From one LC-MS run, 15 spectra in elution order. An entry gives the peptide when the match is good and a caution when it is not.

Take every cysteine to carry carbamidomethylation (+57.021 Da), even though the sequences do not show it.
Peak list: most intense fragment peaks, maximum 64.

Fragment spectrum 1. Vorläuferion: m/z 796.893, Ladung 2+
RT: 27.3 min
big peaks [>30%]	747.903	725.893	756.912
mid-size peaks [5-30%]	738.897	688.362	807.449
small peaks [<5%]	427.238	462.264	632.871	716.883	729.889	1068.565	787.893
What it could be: {"AAGARPLTS(ph)PESLSR": 0.55, "something else": 0.45}
Neutral mass: 1591.771 Da
Fragment assignments: 462.264 = y4, 688.362 = y6, 427.238 = b5, 1068.565 = y10-H3PO4, 807.449 = b9-H3PO4, 747.903 = prec-H3PO4++, 787.893 = prec-H2O++

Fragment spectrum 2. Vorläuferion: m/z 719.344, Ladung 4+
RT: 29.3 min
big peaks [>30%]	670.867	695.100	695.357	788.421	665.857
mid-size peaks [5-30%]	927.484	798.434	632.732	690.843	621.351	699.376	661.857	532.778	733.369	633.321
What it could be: {"SVRPIHS(ph)STSS(ph)PTISIHEVGHTGVTK": 0.10, "S(ph)VRPIHSSTSS(ph)PTISIHEVGHTGVTK": 0.10, "SVRPIHSS(ph)TSS(ph)PTISIHEVGHTGVTK": 0.10, "SVRPIHSSTS(ph)S(ph)PTISIHEVGHTGVTK": 0.05, "something else": 0.65}
Too few site-determining ions to place the modification firmly.
Neutral mass: 2873.347 Da
Fragment assignments, assuming the first: 699.376 = y7, 798.434 = y8, 927.484 = y9, 532.778 = y10++, 788.421 = y15++

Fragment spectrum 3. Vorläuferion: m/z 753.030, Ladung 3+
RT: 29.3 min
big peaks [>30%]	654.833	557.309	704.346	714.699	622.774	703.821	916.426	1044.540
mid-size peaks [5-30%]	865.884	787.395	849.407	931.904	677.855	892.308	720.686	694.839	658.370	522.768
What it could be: {"ELQS(ph)KEFLSAKEETPGAGQK": 0.40, "ELQSKEFLS(ph)AKEETPGAGQK": 0.15, "something else": 0.45}
Too few site-determining ions to place the modification firmly.
Neutral mass: 2256.068 Da
Fragment assignments, assuming the first: 557.309 = y6, 787.395 = y8, 916.426 = y9, 1044.540 = y10, 522.768 = y10++

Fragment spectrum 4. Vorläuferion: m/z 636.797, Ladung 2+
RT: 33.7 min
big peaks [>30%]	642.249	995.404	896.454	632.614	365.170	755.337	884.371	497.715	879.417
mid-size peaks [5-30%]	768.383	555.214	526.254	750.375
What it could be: {"FIQELSGSS(ph)PK": 0.75, "FIQELSGS(ph)SPK": 0.15}
Too few site-determining ions to place the modification firmly.
Neutral mass: 1271.579 Da
Fragment assignments, assuming the first: 555.214 = y5, 642.249 = y6, 755.337 = y7, 884.371 = y8, 995.404 = y9-NH3, 497.715 = y9-H2O++

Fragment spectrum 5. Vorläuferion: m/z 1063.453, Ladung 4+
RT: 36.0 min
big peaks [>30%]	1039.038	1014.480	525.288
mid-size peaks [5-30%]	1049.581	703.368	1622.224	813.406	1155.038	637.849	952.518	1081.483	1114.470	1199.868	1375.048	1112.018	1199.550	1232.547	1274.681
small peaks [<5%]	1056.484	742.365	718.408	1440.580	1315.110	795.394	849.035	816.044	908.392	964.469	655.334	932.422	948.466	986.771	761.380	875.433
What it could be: {"GSGEKPVSAPGDDTES(ph)LHS(ph)QGEEEFDMPQPPHGHVLHR": 0.35, "GSGEKPVSAPGDDT(ph)ES(ph)LHSQGEEEFDMPQPPHGHVLHR": 0.35, "GSGEKPVSAPGDDT(ph)ESLHS(ph)QGEEEFDMPQPPHGHVLHR": 0.20}
Too few site-determining ions to place the modification firmly.
Neutral mass: 4249.783 Da
Fragment assignments, assuming the first: 718.408 = y6, 952.518 = y8, 1049.581 = y9, 525.288 = y9++, 1274.681 = y11, 637.849 = y11++, 703.368 = y12++, 1056.484 = y18++, 655.334 = b7, 742.365 = b8, 813.406 = b9, 1112.018 = y19-NH3++, 1155.038 = y20-H3PO4++, 795.394 = b9-H2O

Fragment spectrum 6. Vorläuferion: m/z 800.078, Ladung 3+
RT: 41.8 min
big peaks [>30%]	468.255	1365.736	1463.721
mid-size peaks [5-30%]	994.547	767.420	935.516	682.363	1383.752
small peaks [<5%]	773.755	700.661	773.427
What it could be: {"SRS(ph)PLLVTVVESDPRPQGQPR": 0.50, "S(ph)RSPLLVTVVESDPRPQGQPR": 0.10, "something else": 0.40}
Too few site-determining ions to place the modification firmly.
Neutral mass: 2397.212 Da
Fragment assignments, assuming the first: 682.363 = y6, 935.516 = y8, 468.255 = y8++, 994.547 = y18++, 1463.721 = b13, 1365.736 = b13-H3PO4, 767.420 = prec-H3PO4+++

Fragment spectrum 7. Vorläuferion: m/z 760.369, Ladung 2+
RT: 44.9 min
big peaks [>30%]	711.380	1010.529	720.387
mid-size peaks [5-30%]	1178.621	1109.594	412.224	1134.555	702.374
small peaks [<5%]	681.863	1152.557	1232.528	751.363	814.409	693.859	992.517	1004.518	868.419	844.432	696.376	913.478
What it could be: {"SRS(ph)VPVSFYEIR": 0.75, "S(ph)RSVPVSFYEIR": 0.25}
Too few site-determining ions to place the modification firmly.
Neutral mass: 1518.723 Da
Fragment assignments, assuming the first: 814.409 = y6, 913.478 = y7, 1010.529 = y8, 1109.594 = y9, 1232.528 = b10, 992.517 = y8-H2O, 1178.621 = y10-H3PO4, 1134.555 = b10-H3PO4, 711.380 = prec-H3PO4++, 751.363 = prec-H2O++

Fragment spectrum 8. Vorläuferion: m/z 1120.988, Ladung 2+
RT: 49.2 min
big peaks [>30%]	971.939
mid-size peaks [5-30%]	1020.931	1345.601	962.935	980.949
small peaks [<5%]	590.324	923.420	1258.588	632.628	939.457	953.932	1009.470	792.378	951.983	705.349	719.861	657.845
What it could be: {"LSPPSSSAASS(ph)YSFSDLNSTR": 0.30, "LSPPSSSAAS(ph)SYSFSDLNSTR": 0.25, "LSPPSSSAASSYS(ph)FSDLNSTR": 0.25, "something else": 0.20}
Too few site-determining ions to place the modification firmly.
Neutral mass: 2239.961 Da
Fragment assignments, assuming the first: 590.324 = y5, 705.349 = y6, 792.378 = y7, 939.457 = y8, 1020.931 = y19++, 1009.470 = y9-NH3, 1258.588 = y11-H3PO4, 1345.601 = y12-H3PO4, 923.420 = y18-H3PO4++, 971.939 = y19-H3PO4++

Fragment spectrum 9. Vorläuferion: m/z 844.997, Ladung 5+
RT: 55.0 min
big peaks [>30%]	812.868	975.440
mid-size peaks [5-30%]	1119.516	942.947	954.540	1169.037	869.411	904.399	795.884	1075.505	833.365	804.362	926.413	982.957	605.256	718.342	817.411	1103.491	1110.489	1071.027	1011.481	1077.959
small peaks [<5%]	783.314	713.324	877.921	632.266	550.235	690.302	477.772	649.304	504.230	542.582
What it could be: {"AVSPPHLDGPPS(ph)PRS(ph)PVIGSEVFLPNSNHVASGAGEAEER": 0.60, "AVS(ph)PPHLDGPPSPRS(ph)PVIGSEVFLPNSNHVASGAGEAEER": 0.15, "AVS(ph)PPHLDGPPS(ph)PRSPVIGSEVFLPNSNHVASGAGEAEER": 0.10}
Too few site-determining ions to place the modification firmly.
Neutral mass: 4219.949 Da
Fragment assignments, assuming the first: 690.302 = y6, 1075.505 = y11, 812.868 = y16++, 869.411 = y17++, 942.947 = y18++, 817.411 = b8, 926.413 = b17++, 982.957 = b18++, 1011.481 = b19++, 1119.516 = b21++, 1169.037 = b22++, 804.362 = y16-NH3++, 1110.489 = b21-H2O++, 550.235 = internal PNSNH, 649.304 = internal PNSNHV

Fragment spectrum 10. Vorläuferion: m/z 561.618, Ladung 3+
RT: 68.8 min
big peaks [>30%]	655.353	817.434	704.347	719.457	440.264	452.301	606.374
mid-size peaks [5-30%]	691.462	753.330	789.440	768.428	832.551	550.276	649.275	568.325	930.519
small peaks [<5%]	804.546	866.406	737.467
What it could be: {"RLS(ph)LPGLLSQVS(ph)PR": 0.90}
Mods: phosphorylation on S3 and phosphorylation on S12
Formula: C67H121N21O25P2
Explained intensity: 87%
Neutral mass: 1681.832 Da
Fragment assignments: 753.330 = y6, 550.276 = b4, 704.347 = b6, 817.434 = b7, 930.519 = b8, 440.264 = y4-H3PO4, 568.325 = y5-H3PO4, 649.275 = y5-NH3, 655.353 = y6-H3PO4, 452.301 = b4-H3PO4, 606.374 = b6-H3PO4, 719.457 = b7-H3PO4, 789.440 = a7

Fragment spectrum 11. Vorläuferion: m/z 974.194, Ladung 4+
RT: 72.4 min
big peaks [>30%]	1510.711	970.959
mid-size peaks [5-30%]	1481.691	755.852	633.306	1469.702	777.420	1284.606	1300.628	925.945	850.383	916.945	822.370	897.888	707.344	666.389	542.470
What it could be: {"NVSTGSAENEEKS(ph)EVQAIIESTPELDMDKDLSGYK": 0.15, "NVSTGS(ph)AENEEKSEVQAIIESTPELDMDKDLSGYK": 0.15, "NVS(ph)TGSAENEEKSEVQAIIESTPELDMDKDLSGYK": 0.15, "NVST(ph)GSAENEEKSEVQAIIESTPELDMDKDLSGYK": 0.10, "something else": 0.45}
Too few site-determining ions to place the modification firmly.
Neutral mass: 3892.747 Da
Fragment assignments, assuming the first: 1284.606 = y11, 707.344 = y12++, 1510.711 = y13, 755.852 = y13++, 970.959 = y17++

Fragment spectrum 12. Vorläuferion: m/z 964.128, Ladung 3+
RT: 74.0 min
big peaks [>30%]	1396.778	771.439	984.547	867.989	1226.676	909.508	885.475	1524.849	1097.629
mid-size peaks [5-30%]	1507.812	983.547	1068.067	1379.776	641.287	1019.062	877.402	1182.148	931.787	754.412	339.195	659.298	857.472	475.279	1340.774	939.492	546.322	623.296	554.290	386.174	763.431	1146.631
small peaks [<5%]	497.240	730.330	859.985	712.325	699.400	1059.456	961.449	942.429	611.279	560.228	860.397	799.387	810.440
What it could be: {"SS(ph)GTASSVAFT(ph)PLQGLEIVNPQAAEKK": 0.25, "SSGTAS(ph)SVAFT(ph)PLQGLEIVNPQAAEKK": 0.20, "SSGT(ph)ASSVAFT(ph)PLQGLEIVNPQAAEKK": 0.20, "SSGTASS(ph)VAFT(ph)PLQGLEIVNPQAAEKK": 0.20, "something else": 0.15}
Too few site-determining ions to place the modification firmly.
Neutral mass: 2889.362 Da
Fragment assignments, assuming the first: 475.279 = y4, 546.322 = y5, 771.439 = y7, 885.475 = y8, 984.547 = y9, 1097.629 = y10, 1226.676 = y11, 1396.778 = y13, 1524.849 = y14, 867.989 = y16++, 754.412 = y7-NH3, 1507.812 = y14-NH3, 909.508 = y17-H3PO4++, 386.174 = b5-H3PO4, 560.228 = b7-H3PO4, 659.298 = b8-H3PO4, 730.330 = b9-H3PO4, 877.402 = b10-H3PO4

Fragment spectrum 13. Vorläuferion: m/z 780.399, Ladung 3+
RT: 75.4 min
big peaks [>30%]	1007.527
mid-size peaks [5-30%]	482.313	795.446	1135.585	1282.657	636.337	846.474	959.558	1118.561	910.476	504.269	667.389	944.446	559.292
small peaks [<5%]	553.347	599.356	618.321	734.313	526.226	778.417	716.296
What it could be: {"SVSPS(ph)PVPLLFQPDQNAPPIR": 0.45, "SVS(ph)PSPVPLLFQPDQNAPPIR": 0.40, "S(ph)VSPSPVPLLFQPDQNAPPIR": 0.10}
Too few site-determining ions to place the modification firmly.
Neutral mass: 2338.175 Da
Fragment assignments, assuming the first: 482.313 = y4, 553.347 = y5, 667.389 = y6, 795.446 = y7, 910.476 = y8, 1007.527 = y9, 504.269 = y9++, 1135.585 = y10, 1282.657 = y11, 734.313 = b7, 944.446 = b9, 778.417 = y7-NH3, 1118.561 = y10-NH3, 559.292 = y10-H2O++, 636.337 = b7-H3PO4, 716.296 = b7-H2O, 846.474 = b9-H3PO4, 959.558 = b10-H3PO4, 526.226 = internal PDQNA, 599.356 = internal PLLFQ

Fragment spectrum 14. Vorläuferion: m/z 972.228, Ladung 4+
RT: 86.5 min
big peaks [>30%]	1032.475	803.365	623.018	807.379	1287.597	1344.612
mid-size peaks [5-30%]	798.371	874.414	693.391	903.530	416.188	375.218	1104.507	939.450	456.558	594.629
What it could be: {"EGSAAPLPLY(ph)TSPSLPNITLGLPATGPSAGTAGQQDAER": 0.30, "EGSAAPLPLYTS(ph)PSLPNITLGLPATGPSAGTAGQQDAER": 0.15, "EGS(ph)AAPLPLYTSPSLPNITLGLPATGPSAGTAGQQDAER": 0.05, "something else": 0.50}
Too few site-determining ions to place the modification firmly.
Neutral mass: 3884.883 Da
Fragment assignments, assuming the first: 803.365 = y7, 874.414 = y8, 1032.475 = y10, 1287.597 = y13, 1344.612 = y14, 807.379 = y17++, 798.371 = y17-H2O++

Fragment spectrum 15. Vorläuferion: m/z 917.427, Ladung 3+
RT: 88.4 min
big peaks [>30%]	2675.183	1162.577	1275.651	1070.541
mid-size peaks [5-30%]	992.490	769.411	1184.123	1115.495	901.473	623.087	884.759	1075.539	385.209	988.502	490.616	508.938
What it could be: {"SES(ph)GGLGVSMVEYVLSSSPADKLDSR": 0.50, "S(ph)ESGGLGVSMVEYVLSSSPADKLDSR": 0.40}
Too few site-determining ions to place the modification firmly.
Neutral mass: 2749.259 Da
Fragment assignments, assuming the first: 901.473 = y8, 988.502 = y9, 1075.539 = y10, 1162.577 = y11, 1275.651 = y12, 769.411 = y14++, 992.490 = y18++, 1070.541 = y20++, 1115.495 = b12-H3PO4, 884.759 = prec-H3PO4+++

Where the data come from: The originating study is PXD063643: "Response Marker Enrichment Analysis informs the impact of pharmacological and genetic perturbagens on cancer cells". The biological material was derived from Homo sapiens. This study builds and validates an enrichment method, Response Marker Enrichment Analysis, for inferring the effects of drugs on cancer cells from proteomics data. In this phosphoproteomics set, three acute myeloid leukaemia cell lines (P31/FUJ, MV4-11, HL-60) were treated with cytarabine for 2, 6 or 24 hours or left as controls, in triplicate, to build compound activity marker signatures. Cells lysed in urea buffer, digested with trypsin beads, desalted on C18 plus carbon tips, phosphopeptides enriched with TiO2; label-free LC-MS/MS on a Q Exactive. Sample conditions: strain: HL-60; material: acute myeloid leukaemia cell line cells; health: acute myeloid leukaemia; extract: phosphopeptide enrichment (TiO2). The peptides come from proteins digested with trypsin. Data were collected on Q Exactive.